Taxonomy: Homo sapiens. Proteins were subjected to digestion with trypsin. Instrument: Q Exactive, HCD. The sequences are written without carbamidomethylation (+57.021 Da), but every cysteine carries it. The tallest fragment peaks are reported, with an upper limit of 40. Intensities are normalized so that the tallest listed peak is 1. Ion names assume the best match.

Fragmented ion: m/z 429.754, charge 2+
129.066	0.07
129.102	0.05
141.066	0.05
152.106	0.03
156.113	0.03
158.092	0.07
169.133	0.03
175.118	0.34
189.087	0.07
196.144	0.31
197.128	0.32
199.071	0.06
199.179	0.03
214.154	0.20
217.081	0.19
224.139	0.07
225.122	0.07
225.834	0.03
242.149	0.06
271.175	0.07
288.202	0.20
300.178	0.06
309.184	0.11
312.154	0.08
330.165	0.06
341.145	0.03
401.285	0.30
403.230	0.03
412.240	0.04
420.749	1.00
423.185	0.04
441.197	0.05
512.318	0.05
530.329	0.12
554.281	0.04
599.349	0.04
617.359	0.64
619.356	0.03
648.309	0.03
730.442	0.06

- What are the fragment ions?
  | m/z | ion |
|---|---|
| 175.118 | y1 +R |
| 288.202 | y2 +L |
| 401.285 | y3 +L |
| 530.329 | y4 +E |
| 617.359 | y5 +S |
| 309.184 | y5++ |
| 730.442 | y6 +L |
| 242.149 | b2 +QL |
| 158.092 | y1-NH3 |
| 271.175 | y2-NH3 |
| 512.318 | y4-H2O |
| 599.349 | y5-H2O |
| 300.178 | y5-H2O++ |
| 224.139 | b2-H2O |
| 225.122 | b2-NH3 |
| 312.154 | b3-NH3 |
| 441.197 | b4-NH3 |
| 554.281 | b5-NH3 |
| 214.154 | a2 |
| 420.749 | precursor-H2O++ |
| 189.087 | int(SE-CO) |
| 199.071 | int(SE-H2O) |
| 217.081 | int(SE) |
| 330.165 | int(LSE) |

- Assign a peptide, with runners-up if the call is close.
  QLSELLR
Estimated probability: 0.99
Not ruled out: none close

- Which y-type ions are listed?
  y1, y2, y3, y4, y5 and y6.